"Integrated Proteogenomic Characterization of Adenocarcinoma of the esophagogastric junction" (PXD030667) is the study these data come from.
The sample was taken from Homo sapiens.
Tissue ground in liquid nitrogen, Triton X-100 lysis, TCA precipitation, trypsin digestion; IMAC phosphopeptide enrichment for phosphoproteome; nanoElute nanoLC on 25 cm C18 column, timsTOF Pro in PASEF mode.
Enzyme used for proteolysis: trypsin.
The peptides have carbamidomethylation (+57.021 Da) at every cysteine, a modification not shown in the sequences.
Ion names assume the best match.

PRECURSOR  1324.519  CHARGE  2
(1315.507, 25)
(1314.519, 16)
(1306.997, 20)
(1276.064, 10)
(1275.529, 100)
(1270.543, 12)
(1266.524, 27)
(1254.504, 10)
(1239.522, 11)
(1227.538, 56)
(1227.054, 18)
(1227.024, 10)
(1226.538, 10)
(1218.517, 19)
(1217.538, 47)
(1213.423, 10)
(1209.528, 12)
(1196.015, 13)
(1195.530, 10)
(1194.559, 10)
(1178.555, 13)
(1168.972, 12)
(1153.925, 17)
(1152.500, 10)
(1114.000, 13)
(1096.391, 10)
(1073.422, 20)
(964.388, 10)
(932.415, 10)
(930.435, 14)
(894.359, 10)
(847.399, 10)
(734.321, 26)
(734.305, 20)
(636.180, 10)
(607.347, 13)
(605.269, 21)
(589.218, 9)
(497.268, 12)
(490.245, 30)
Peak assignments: no assignments
Match: unidentified
Measured neutral mass: 2647.023 Da